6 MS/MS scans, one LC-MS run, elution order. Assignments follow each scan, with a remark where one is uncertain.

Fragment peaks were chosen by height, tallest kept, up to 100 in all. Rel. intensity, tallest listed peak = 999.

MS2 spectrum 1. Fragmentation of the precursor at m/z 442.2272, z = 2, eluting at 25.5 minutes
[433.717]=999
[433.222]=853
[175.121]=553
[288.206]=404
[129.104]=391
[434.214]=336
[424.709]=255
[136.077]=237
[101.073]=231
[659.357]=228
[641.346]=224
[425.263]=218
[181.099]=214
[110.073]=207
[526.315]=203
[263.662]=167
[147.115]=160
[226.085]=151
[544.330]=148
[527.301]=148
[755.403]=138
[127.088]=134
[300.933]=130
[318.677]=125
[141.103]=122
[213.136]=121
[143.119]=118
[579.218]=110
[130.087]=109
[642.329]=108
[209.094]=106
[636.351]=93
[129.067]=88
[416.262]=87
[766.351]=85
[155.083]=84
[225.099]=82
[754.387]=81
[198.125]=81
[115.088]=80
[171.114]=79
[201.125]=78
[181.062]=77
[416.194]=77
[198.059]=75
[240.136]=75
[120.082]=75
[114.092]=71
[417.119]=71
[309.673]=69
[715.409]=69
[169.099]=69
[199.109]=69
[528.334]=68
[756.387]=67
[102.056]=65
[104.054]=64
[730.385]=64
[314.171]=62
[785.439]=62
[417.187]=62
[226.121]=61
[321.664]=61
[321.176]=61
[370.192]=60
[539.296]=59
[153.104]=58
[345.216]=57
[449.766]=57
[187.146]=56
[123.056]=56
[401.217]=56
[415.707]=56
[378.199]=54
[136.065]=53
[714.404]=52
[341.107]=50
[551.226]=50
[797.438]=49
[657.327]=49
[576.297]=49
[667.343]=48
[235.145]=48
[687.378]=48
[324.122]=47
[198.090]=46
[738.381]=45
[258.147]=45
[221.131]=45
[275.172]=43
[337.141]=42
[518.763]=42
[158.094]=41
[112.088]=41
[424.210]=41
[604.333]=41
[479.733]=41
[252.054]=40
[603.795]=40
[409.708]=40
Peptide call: QNDTHIR
Estimated confidence: high, 99%
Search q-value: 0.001
Precursor neutral mass: 882.440 Da
Cleavage: one end was not made by the enzyme
Peak labels: 433.717 prec-17(2+) | 433.222 prec-18(2+) | 175.121 y1 | 288.206 y2 | 101.073 a1 | 641.346 y5 | 425.263 y3 | 110.073 immonium H | 526.315 y4 | 263.662 y4(2+) | 226.085 b2-17 | 579.218 b5-17 | 225.099 b2-18 | 321.176 y5(2+) | 378.199 y6(2+) | 341.107 b3-17 | 158.094 y1-17 | 112.088 immonium R-17

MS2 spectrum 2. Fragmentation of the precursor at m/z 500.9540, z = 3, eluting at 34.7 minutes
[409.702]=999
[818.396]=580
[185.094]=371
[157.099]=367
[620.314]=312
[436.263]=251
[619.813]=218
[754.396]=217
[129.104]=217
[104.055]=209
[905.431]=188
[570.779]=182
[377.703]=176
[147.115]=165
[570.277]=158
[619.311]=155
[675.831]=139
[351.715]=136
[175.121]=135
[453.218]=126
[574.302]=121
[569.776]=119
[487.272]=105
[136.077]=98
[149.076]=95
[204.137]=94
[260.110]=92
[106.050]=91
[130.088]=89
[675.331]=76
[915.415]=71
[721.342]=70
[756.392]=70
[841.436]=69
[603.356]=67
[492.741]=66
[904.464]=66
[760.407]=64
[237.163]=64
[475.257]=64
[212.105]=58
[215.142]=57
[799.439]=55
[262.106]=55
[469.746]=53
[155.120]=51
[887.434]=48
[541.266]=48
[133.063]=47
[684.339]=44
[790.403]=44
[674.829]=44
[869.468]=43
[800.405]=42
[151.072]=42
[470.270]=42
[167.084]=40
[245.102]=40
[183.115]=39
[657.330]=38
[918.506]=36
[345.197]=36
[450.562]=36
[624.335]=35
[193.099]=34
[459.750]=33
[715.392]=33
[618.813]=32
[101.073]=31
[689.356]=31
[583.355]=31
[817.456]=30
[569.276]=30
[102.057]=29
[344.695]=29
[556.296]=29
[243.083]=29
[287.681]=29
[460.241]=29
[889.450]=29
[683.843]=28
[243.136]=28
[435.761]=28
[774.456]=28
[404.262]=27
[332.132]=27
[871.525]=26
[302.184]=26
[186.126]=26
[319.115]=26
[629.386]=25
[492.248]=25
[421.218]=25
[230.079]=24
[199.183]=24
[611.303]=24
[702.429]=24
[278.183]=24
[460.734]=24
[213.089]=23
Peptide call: [Delta:H(2)C(2)]-VKDTITDVKDNVK
Estimated confidence: low, 40%
Alternative assignments: something unlisted - low, 60%
Precursor neutral mass: 1499.840 Da
Peak labels: 620.314 b11-17(2+) iso1 | 619.813 b11-17(2+) | 129.104 y1-18 | 147.115 y1 | 351.715 y6(2+) | 130.088 y1-17 | 603.356 y5 | 237.163 b2-17 | 475.257 y4 | 799.439 y7-18 | 470.270 b4 | 918.506 y8 | 624.335 y11(2+) | 459.750 y8(2+) | 583.355 b5 | 817.456 y7 | 302.184 y5(2+) | 702.429 y6

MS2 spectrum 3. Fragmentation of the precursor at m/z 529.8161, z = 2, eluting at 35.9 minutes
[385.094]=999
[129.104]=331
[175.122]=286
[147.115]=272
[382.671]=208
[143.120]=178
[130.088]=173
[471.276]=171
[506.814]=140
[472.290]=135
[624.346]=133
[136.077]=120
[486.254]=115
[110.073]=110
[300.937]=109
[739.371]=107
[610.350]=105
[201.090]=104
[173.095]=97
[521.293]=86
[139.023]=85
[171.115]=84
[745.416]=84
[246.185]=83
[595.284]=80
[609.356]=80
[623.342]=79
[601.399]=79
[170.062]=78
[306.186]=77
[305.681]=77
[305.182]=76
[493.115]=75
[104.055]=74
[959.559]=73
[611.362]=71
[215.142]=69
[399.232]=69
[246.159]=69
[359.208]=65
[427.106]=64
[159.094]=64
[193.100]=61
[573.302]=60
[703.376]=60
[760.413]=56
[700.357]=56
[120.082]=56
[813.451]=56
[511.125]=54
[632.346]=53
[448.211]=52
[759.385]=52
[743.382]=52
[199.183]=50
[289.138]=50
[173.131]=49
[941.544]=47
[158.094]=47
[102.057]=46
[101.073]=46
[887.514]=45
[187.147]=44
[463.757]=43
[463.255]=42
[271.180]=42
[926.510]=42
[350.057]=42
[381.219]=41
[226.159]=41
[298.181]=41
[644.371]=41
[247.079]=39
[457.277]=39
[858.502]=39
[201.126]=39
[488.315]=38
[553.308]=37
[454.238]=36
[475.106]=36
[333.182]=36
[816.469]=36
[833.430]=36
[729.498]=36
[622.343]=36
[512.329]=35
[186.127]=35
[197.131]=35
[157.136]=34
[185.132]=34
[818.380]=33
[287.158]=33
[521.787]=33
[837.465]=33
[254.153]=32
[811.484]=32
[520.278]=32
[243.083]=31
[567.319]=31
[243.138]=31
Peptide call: VS[Formyl]DKIEIVK
Estimated confidence: low, 40%
Alternative assignments: something unlisted - low, 60%
Precursor neutral mass: 1057.618 Da
Peak labels: 129.104 y1-18 | 147.115 y1 | 130.088 y1-17 | 471.276 y8-18(2+) | 521.293 prec-17(2+) | 246.185 y2 | 601.399 y5 | 959.559 y8 | 700.357 b6 | 813.451 b7 | 941.544 y8-18 | 102.057 immonium E | 488.315 y4 | 553.308 b5-18 | 729.498 y6

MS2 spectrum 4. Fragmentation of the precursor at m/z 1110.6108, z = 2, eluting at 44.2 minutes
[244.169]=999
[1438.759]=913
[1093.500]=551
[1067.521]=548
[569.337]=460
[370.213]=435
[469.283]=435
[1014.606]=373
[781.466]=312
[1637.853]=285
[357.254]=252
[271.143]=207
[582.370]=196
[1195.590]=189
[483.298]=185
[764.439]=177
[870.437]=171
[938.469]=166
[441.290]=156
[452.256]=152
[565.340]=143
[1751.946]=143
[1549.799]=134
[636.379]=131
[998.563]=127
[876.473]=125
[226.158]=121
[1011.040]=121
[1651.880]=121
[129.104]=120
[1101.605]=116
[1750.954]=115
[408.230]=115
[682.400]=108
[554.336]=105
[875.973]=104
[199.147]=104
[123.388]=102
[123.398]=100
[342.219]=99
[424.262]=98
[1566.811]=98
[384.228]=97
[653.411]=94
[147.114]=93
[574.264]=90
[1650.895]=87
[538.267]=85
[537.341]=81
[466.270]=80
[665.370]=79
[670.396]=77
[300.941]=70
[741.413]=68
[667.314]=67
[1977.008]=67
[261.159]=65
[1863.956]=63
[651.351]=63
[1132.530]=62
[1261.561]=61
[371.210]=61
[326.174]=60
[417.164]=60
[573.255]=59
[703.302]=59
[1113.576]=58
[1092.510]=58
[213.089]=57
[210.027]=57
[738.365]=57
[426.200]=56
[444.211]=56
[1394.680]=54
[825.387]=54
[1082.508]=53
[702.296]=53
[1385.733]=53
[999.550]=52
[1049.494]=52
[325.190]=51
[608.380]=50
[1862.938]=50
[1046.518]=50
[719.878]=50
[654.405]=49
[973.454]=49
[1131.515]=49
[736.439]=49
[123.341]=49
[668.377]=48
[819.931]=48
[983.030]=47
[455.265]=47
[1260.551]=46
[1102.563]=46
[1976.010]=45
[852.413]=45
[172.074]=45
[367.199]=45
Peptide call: VVGNVIAQPEVDKEATPDIPK isolated at M+1
Estimated confidence: high, 99%
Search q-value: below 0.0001
Precursor neutral mass: 2219.207 Da (M+1 peak)
Peak labels: 244.169 y2 | 1438.759 y13 | 569.337 y5 | 370.213 b4 | 469.283 b5 | 781.466 b8 | 1637.853 y15 | 357.254 y3 | 271.143 int. VGN | 582.370 b6 | 764.439 b8-17 | 441.290 a5 | 452.256 b5-17 | 565.340 b6-17 | 1751.946 y16 iso1 | 1549.799 y14-17 | 636.379 b7-17 | 998.563 y9 | 876.473 y16(2+) iso1 | 226.158 y2-18 | 1011.040 y19(2+) | 129.104 y1-18 | 1101.605 prec-17(2+) | 1750.954 y16 | 875.973 y16(2+) | 199.147 b2 | 342.219 a4 | 1566.811 y14 | 384.228 int. GNVI | 653.411 b7 | 147.114 y1 | 1650.895 b16 | 741.413 y7 | 326.174 int. PEV | 1113.576 y10 | 213.089 int. PD | 426.200 int. AQPE | 444.211 int. DKEA | 719.878 y13(2+) | 172.074 int. GN

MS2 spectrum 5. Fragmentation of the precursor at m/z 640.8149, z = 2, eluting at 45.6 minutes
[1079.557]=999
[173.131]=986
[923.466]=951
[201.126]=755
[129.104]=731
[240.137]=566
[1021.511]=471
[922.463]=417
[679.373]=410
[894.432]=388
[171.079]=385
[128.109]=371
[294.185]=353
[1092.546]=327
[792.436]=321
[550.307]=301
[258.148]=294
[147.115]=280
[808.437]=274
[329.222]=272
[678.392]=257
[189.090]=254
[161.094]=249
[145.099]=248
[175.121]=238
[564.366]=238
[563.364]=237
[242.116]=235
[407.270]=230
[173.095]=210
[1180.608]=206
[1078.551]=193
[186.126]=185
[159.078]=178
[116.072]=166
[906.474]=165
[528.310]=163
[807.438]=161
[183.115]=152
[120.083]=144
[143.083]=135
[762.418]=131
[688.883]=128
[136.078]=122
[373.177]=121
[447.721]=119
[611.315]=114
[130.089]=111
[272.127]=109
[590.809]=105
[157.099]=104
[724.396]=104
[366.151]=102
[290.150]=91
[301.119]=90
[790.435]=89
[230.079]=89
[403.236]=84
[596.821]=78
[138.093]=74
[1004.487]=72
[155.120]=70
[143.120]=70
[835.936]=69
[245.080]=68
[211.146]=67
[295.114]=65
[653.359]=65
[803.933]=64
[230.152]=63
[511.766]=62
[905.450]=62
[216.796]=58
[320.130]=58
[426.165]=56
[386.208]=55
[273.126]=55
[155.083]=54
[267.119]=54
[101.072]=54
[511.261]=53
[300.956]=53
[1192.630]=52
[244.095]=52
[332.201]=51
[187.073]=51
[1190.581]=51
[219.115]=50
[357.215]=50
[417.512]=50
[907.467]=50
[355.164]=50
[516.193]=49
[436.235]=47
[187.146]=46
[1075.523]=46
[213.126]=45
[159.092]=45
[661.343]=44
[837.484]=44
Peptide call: STAN[Deamidated]NLEFIDR
Estimated confidence: low, 50%
Alternative assignments: STANN[Deamidated]LEFIDR - low, 45%
Precursor neutral mass: 1279.615 Da
Peak labels (top candidate): 1021.511 y8 | 171.079 b2-18 | 1092.546 y9 | 792.436 y6 | 550.307 y4 | 189.090 b2 | 161.094 a2 | 175.121 y1 | 242.116 b3-18 | 906.474 y7 | 120.083 immonium F | 290.150 y2 | 403.236 y3 | 1004.487 y8-17 | 511.766 y8(2+) iso1 | 386.208 y3-17 | 273.126 y2-17 | 511.261 y8(2+) | 1075.523 y9-17 | 661.343 y5-18

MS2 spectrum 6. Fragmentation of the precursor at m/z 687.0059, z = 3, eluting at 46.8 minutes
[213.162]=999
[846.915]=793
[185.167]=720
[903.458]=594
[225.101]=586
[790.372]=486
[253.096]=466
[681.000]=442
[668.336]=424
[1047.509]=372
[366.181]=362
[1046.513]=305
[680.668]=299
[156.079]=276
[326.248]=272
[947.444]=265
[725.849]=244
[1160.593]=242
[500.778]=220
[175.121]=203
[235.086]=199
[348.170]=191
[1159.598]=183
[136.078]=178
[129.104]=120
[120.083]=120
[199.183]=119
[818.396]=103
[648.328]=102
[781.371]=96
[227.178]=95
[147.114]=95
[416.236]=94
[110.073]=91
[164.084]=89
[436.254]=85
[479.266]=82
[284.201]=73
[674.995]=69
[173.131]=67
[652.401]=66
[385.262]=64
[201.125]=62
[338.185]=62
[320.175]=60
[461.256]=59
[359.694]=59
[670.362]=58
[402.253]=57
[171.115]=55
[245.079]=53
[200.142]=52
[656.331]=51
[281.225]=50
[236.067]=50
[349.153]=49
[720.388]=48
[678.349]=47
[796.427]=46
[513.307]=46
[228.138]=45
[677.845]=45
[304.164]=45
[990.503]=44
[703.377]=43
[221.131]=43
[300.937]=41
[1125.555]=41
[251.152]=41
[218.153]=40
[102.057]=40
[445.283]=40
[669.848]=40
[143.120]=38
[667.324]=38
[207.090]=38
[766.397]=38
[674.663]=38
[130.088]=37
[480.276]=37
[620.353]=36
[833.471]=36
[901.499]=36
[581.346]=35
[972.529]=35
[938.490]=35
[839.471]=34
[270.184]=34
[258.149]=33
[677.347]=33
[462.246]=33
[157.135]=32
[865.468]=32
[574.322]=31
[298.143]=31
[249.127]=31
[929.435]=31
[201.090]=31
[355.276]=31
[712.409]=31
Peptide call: N[Deamidated]HLIEDGYDEAMGARPLR isolated at M+1
Estimated confidence: fairly high, 90%
Precursor neutral mass: 2057.996 Da (M+1 peak)
Peak labels: 846.915 y15(2+) | 903.458 y16(2+) | 225.101 a2 | 790.372 y14(2+) | 253.096 b2 | 681.000 prec-17(3+) | 668.336 y12(2+) | 366.181 b3 | 680.668 prec-18(3+) | 725.849 y13(2+) | 500.778 y9(2+) | 175.121 y1 | 235.086 b2-18 | 348.170 b3-18 | 136.078 immonium Y | 199.183 int. LI-28 | 648.328 y17(3+) | 781.371 y14-18(2+) | 227.178 int. LI | 110.073 immonium H | 436.254 y8(2+) | 479.266 b4 | 652.401 y6-17 | 385.262 y3 | 338.185 a3 | 461.256 b4-18 | 245.079 int. ED | 236.067 b2-17 | 349.153 b3-17 | 251.152 int. HL | 102.057 immonium E | 462.246 b4-17 | 201.090 int. EA

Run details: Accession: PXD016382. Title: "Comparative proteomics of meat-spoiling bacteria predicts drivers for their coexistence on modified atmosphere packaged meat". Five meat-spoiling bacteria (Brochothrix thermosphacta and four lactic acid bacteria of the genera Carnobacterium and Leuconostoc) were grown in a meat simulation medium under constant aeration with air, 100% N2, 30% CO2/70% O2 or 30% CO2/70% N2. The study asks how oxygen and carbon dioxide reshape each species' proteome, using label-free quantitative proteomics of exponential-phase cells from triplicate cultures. Sample conditions: material: bacterial cells; medium: meat simulation medium; time: exponential growth phase. Protein digestion was performed with trypsin. Instrument and fragmentation method: Q Exactive HF-X, HCD.